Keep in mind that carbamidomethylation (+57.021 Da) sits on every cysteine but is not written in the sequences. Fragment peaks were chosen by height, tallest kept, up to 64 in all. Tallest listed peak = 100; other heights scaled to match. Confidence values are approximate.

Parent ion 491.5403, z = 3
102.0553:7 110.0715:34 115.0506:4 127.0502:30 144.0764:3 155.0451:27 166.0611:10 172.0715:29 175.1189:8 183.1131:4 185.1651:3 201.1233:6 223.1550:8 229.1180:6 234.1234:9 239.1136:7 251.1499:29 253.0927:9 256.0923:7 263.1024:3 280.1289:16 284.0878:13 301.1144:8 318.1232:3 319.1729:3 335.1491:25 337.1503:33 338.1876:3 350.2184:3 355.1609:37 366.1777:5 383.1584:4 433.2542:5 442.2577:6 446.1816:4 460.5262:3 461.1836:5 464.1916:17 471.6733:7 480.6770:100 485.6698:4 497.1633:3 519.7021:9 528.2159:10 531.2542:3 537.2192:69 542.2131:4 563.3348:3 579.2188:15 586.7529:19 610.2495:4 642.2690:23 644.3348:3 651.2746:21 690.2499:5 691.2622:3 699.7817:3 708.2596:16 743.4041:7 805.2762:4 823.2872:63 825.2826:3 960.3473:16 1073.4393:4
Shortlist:
* GNEVLHDEDECR - confident
Molecular formula: C57H89N19O25S
Monoisotopic mass: 1471.5998 Da
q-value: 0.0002
Species: Toxoplasma gondii
Assigned peaks: y7(2+) (480.6770), y8(2+) (537.2192), y6 (823.2872), immonium H (110.0715), b2 (172.0715), internal-LH (251.1499), b2-NH3 (155.0451), y2 (335.1491), y10-H2O(2+) (642.2690), y10(2+) (651.2746), y9(2+) (586.7529), y3 (464.1916), y7 (960.3473), y5 (708.2596), y4 (579.2188), b3-NH3 (284.0878), y8-H2O(2+) (528.2159), internal-HD (253.0927), y1 (175.1189), b3 (301.1144), internal-LH-CO (223.1550), y7-H2O(2+) (471.6733), immonium E (102.0553), internal-EV (229.1180), internal-EV-CO (201.1233), internal-LHD (366.1777), y5-H2O (690.2499), y3-H2O (446.1816), y6-H2O (805.2762), b4-NH3 (383.1584), y8 (1073.4393), internal-VLH (350.2184), y11-NH3(2+) (699.7817), a2 (144.0764), internal-HDED (497.1633), y2-NH3 (318.1232)
Probable co-eluting peptide: THVLPDGSR/2 at m/z 491.26, with b2 (239.1136), y3 (319.1729), y5 (531.2542), y6 (644.3348), y7 (743.4041)

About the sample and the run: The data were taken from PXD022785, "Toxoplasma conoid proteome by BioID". The sample analysed here came from Toxoplasma gondii RH. The sample: strain: RH Δku80 TATi; material: tachyzoites; treatment: biotin; dose: 150 µM; time: 24 h; medium: ED1 medium in human foreskin fibroblasts; extract: streptavidin pulldown. Digestion of the proteins employed trypsin. The instrument used was Q Exactive.